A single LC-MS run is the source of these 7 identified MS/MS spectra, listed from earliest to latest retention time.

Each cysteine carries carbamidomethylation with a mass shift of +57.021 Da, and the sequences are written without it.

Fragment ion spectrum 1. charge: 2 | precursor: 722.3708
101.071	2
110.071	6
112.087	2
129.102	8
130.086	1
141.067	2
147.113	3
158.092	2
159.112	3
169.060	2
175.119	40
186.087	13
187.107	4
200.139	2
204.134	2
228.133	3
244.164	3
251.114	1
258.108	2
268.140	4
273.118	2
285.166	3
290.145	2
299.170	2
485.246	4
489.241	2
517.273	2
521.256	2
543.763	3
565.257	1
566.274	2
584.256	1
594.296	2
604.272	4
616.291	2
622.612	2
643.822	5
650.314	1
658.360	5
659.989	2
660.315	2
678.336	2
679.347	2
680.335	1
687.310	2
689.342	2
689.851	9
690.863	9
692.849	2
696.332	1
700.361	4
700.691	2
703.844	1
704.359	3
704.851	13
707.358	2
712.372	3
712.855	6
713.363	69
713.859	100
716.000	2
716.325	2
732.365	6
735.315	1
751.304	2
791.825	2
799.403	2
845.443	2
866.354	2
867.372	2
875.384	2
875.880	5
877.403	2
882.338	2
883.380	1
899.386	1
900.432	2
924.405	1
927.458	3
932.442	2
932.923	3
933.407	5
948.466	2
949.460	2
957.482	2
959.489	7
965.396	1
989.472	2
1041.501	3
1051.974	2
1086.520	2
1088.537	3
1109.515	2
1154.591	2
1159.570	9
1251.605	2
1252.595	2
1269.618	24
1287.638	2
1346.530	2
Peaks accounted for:
- 175.119: y1 +R
- 290.145: y2 +D
- 517.273: y4 +NI
- 732.365: y6 +SQ
- 845.443: y7 +L
- 959.489: y8 +N
- 1088.537: y9 +E
- 1159.570: y10 +A
- 285.166: b2 +QR
- 485.246: b4 +AE
- 712.372: b6 +NL
- 799.403: b7 +S
- 927.458: b8 +Q
- 1041.501: b9 +N
- 521.256: b9^2
- 1154.591: b10 +I
- 1269.618: b11 +D
- 158.092: y1-NH3
- 273.118: y2-NH3
- 268.140: b2-NH3
- 1251.605: b11-H2O
- 1252.595: b11-NH3
- 101.071: a1
- 713.363: precursor-H2O^2
- 713.859: precursor-NH3^2
- 200.139: internal-NL-CO
- 228.133: internal-NL
- 112.087: Imm-R-NH3
Peptide call: QRAENLSQNIDR [99%]
Order not fixed by the main ion series: Q1-R2

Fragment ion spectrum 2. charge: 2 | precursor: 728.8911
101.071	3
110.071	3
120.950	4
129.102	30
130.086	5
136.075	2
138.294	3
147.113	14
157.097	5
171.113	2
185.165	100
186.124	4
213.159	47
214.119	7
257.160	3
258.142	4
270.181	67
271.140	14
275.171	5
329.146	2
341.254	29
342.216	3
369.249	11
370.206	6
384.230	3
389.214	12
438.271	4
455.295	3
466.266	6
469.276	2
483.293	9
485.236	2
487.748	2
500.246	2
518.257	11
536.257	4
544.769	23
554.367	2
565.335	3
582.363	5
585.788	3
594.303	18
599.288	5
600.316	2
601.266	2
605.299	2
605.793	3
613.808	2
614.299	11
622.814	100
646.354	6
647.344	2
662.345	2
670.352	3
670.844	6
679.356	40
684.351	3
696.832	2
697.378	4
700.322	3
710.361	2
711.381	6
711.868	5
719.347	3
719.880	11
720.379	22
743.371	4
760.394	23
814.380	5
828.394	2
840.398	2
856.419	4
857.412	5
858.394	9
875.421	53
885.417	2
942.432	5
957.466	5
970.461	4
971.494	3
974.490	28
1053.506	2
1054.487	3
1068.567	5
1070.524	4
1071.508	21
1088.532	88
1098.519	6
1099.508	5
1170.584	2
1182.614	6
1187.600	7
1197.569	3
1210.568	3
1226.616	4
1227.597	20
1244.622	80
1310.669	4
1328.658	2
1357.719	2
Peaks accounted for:
- 147.113: y1 +K
- 275.171: y2 +Q
- 389.214: y3 +N
- 518.257: y4 +E
- 646.354: y5 +K
- 760.394: y6 +N
- 875.421: y7 +D
- 974.490: y8 +V
- 487.748: y8^2
- 1088.532: y9 +N
- 544.769: y9^2
- 1187.600: y10 +V
- 594.303: y10^2
- 1244.622: y11 +G
- 622.814: y11^2
- 679.356: y12^2 +I
- 213.159: b2 +VI
- 270.181: b3 +G
- 369.249: b4 +V
- 483.293: b5 +N
- 582.363: b6 +V
- 1068.567: b10
- 1182.614: b11 +N
- 1310.669: b12 +Q
- 129.102: y1-H2O
- 130.086: y1-NH3
- 257.160: y2-H2O
- 258.142: y2-NH3
- 500.246: y4-H2O
- 743.371: y6-NH3
- 857.412: y7-H2O
- 858.394: y7-NH3
- 957.466: y8-NH3
- 1070.524: y9-H2O
- 1071.508: y9-NH3
- 536.257: y9-NH3^2
- 1170.584: y10-NH3
- 585.788: y10-NH3^2
- 1226.616: y11-H2O
- 1227.597: y11-NH3
- 613.808: y11-H2O^2
- 614.299: y11-NH3^2
- 670.352: y12-H2O^2
- 670.844: y12-NH3^2
- 466.266: b5-NH3
- 565.335: b6-NH3
- 185.165: a2
- 341.254: a4
- 455.295: a5
- 554.367: a6
- 719.880: precursor-H2O^2
- 720.379: precursor-NH3^2
- 157.097: internal-GV
- 171.113: internal-IG
- 186.124: internal-VN-CO
- 214.119: internal-VN
- 271.140: internal-GVN
- 329.146: internal-NVD
- 370.206: internal-GVNV
- 101.071: Imm-Q
Peptide call: VIGVNVDNKENQK [99%]
Order not fixed by the main ion series: none

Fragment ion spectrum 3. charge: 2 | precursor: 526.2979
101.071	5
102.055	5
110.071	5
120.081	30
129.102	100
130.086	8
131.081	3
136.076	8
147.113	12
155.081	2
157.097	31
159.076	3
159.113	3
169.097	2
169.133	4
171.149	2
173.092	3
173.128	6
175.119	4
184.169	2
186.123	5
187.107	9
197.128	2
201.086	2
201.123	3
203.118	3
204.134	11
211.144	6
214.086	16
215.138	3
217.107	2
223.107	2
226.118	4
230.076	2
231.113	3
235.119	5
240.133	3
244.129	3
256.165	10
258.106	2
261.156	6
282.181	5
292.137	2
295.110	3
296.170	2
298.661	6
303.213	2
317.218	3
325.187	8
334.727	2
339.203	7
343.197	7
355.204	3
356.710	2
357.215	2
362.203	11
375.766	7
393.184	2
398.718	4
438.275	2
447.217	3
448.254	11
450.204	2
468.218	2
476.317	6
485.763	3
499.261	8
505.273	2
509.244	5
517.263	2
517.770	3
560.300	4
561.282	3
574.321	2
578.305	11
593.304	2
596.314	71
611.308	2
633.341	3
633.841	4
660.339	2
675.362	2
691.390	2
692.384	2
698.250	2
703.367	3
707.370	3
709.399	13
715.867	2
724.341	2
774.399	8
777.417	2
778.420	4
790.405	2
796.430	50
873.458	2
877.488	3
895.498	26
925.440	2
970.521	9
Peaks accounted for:
- 147.113: y1 +K
- 204.134: y2 +G
- 362.203: y4 +GT
- 499.261: y5 +H
- 596.314: y6 +P
- 298.661: y6^2
- 709.399: y7 +L
- 355.204: y7^2
- 796.430: y8 +S
- 398.718: y8^2
- 895.498: y9 +V
- 448.254: y9^2
- 157.097: b2 +GV
- 256.165: b3 +V
- 343.197: b4 +S
- 130.086: y1-NH3
- 186.123: y2-H2O
- 187.107: y2-NH3
- 578.305: y6-H2O
- 691.390: y7-H2O
- 778.420: y8-H2O
- 877.488: y9-H2O
- 325.187: b4-H2O
- 438.275: b5-H2O
- 129.102: a2
- 131.081: internal-GT-CO
- 159.076: internal-GT
- 173.128: internal-SL-CO
- 201.123: internal-SL
- 211.144: internal-LP
- 235.119: internal-PH
- 292.137: internal-PHG
- 110.071: Imm-H
Peptide call: GVVSLPHGTGK [98%]
Order not fixed by the main ion series: G1-V2, G8-T9
Further peaks fit a co-eluting peptide: FM[+15.9949]QGKPVAEQEIGK, charge 3, m/z 526.60; its peaks: b2 295.110, y3 317.218, y5 574.321, y7 774.399, y9 970.521

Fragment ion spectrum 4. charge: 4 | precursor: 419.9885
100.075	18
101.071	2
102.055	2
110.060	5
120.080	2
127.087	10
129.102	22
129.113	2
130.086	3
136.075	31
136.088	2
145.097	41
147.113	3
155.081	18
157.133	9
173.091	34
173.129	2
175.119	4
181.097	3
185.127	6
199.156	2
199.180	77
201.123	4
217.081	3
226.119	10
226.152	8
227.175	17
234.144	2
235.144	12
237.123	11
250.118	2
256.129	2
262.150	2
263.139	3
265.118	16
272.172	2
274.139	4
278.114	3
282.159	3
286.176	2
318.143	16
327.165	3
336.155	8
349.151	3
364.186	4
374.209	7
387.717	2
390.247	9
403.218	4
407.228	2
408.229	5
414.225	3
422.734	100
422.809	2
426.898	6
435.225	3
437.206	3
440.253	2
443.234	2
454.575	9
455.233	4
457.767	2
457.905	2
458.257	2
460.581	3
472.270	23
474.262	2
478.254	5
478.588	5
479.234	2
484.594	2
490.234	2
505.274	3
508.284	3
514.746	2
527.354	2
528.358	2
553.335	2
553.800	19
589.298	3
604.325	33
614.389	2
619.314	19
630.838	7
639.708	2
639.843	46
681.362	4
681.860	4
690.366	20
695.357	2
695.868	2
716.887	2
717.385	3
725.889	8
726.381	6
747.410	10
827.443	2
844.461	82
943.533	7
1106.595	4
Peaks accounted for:
- 175.119: y1 +R
- 262.150: y2 +S
- 390.247: y3 +K
- 505.274: y4 +D
- 619.314: y5 +N
- 747.410: y6 +K
- 374.209: y6^2
- 844.461: y7 +P
- 422.734: y7^2
- 282.159: y7^3
- 943.533: y8 +V
- 472.270: y8^2
- 1106.595: y9 +Y
- 553.800: y9^2
- 604.325: y10^2 +T
- 403.218: y10^3
- 639.843: y11^2 +A
- 426.898: y11^3
- 690.366: y12^2 +T
- 460.581: y12^3
- 725.889: y13^2 +A
- 227.175: b2 +LI
- 827.443: y7-NH3
- 414.225: y7-NH3^2
- 630.838: y11-H2O^2
- 681.362: y12-H2O^2
- 681.860: y12-NH3^2
- 716.887: y13-H2O^2
- 553.335: b6-H2O
- 199.180: a2
- 145.097: internal-AT-CO
- 155.081: internal-AT-H2O
- 157.133: internal-IA-CO
- 173.091: internal-AT
- 185.127: internal-IA
- 235.144: internal-YV-CO
- 237.123: internal-TY-CO
- 256.129: internal-TAT-H2O
- 263.139: internal-YV
- 265.118: internal-TY
- 274.139: internal-TAT
- 286.176: internal-IAT
- 318.143: internal-ATY-H2O
- 336.155: internal-ATY
- 364.186: internal-TYV
- 435.225: internal-ATYV
- 437.206: internal-TATY
- 129.113: Imm-R
- 136.075: Imm-Y
- 717.385: y13-H2O^2 13C
Peptide call: LIATATYVPKNDKSR [99%]
Order not fixed by the main ion series: none

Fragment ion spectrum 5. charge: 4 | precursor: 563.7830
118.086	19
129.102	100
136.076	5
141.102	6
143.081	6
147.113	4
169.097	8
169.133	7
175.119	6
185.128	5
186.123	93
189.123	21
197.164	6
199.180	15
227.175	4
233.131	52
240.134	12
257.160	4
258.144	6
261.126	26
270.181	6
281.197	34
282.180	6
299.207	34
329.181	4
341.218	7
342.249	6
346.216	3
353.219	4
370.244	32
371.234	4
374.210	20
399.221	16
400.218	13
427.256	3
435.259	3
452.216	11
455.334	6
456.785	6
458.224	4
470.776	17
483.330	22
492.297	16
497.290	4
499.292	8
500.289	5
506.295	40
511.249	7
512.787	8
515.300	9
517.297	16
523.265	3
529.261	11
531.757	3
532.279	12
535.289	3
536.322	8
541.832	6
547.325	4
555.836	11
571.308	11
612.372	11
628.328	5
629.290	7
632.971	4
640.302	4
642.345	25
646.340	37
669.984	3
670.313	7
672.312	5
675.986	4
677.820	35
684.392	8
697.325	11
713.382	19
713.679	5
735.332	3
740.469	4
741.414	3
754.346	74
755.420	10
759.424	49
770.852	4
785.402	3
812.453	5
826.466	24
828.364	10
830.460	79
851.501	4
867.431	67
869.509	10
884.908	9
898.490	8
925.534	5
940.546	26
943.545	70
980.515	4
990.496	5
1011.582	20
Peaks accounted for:
- 175.119: y1 +R
- 399.221: y6^2
- 629.290: y10^2
- 677.820: y11^2 +P
- 452.216: y11^3
- 735.332: y12^2 +D
- 770.852: y13^2 +A
- 828.364: y14^2 +D
- 884.908: y15^2 +I
- 632.971: y16^3 +K
- 675.986: y17^3 +E
- 713.679: y18^3 +I
- 227.175: b2 +II
- 898.490: b8
- 199.180: a2
Peptide call: IIEKIDADPESEDVRHTER [90%]
Protein match: Vitamin B12-dependent ribonucleotide reductase (DWX27_15670, A0A3E4KYZ8)
Organism: Bacteroides intestinalis
Order not fixed by the main ion series: E10-D13, V14-E18

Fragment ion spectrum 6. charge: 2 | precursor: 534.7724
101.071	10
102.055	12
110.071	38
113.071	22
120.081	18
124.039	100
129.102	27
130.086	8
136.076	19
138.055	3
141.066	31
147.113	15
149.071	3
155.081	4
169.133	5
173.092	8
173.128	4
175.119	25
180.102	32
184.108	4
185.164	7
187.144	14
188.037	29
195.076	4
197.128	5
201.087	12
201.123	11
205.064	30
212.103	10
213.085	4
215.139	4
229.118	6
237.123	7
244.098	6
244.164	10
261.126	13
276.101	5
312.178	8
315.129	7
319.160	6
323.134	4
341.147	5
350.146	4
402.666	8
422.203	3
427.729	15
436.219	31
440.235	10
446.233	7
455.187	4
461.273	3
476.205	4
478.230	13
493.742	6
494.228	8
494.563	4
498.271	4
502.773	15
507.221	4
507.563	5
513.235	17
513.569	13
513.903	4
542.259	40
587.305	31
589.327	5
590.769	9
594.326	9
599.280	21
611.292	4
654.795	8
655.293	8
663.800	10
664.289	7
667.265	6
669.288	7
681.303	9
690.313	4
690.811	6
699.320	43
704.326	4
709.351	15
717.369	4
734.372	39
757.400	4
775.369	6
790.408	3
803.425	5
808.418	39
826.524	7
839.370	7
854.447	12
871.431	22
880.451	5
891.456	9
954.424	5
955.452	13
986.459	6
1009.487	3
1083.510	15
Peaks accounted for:
- 147.113: y1 +K
- 319.160: y3 +GD
- 594.326: y5 +FK
- 709.351: y6 +D
- 808.418: y7 +V
- 955.452: y8 +M[+15.9949]
- 478.230: y8^2
- 261.126: b2 +IM[+15.9949]
- 129.102: y1-H2O
- 130.086: y1-NH3
- 790.408: y7-H2O
- 891.456: y8-CH4SO
- 446.233: y8-CH4SO^2
- 197.128: b2-CH4SO
- 502.773: precursor-CH4SO^2
- 120.081: Imm-F
Peptide call: IM[+15.9949]VDFKGDK [90%]
Order not fixed by the main ion series: F5-K6, G7-D8
Further peaks fit a co-eluting peptide: GM[+15.9949]AENPDHFFQHR, charge 3, m/z 534.57; its peaks: y1 175.119, b2 205.064, b3 276.101, y2 312.178, y3 440.235, y4 587.305, y5 734.372, y6 871.431, y7 986.459, y8 1083.510

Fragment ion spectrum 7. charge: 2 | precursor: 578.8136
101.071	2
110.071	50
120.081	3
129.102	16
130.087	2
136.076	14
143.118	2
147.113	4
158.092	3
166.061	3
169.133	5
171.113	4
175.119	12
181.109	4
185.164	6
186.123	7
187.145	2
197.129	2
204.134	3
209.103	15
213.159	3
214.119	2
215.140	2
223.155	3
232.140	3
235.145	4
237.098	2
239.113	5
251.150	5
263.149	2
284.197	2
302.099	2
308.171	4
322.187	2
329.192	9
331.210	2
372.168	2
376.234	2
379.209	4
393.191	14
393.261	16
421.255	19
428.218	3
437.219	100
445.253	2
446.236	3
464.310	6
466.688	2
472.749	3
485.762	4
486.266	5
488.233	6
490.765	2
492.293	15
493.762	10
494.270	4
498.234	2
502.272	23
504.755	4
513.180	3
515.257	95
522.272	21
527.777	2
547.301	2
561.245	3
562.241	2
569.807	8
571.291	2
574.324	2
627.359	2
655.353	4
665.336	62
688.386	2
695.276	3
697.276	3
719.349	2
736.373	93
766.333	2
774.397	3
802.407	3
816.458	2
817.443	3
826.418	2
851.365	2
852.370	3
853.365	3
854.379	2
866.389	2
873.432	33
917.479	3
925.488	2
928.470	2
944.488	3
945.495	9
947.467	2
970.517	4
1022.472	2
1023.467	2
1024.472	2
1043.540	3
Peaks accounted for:
- 175.119: y1 +R
- 232.140: y2 +G
- 331.210: y3 +V
- 445.253: y4 +N
- 502.272: y5 +G
- 665.336: y6 +Y
- 736.373: y7 +A
- 873.432: y8 +H
- 437.219: y8^2
- 493.762: y9^2 +I
- 1043.540: y10 +G
- 522.272: y10^2
- 171.113: b2 +LG
- 284.197: b3 +I
- 421.255: b4 +H
- 492.293: b5 +A
- 655.353: b6 +Y
- 826.418: b8 +GN
- 925.488: b9 +V
- 158.092: y1-NH3
- 719.349: y7-NH3
- 143.118: a2
- 393.261: a4
- 627.359: a6
- 569.807: precursor-H2O^2
- 181.109: internal-HA-CO
- 186.123: internal-NV-CO
- 209.103: internal-HA
- 214.119: internal-NV
- 223.155: internal-IH-CO
- 251.150: internal-IH
- 308.171: internal-GIH
- 322.187: internal-IHA
- 372.168: internal-HAY
- 379.209: internal-GIHA
- 110.071: Imm-H
- 136.076: Imm-Y
Peptide call: LGIHAYGNVGR [99%]
Order not fixed by the main ion series: none

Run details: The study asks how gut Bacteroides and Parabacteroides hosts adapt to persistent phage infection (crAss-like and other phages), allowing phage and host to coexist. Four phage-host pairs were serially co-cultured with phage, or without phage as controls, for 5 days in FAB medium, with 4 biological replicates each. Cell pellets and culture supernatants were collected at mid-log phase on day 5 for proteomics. Cleavage enzyme: trypsin. Setup: Orbitrap Exploris 480, HCD.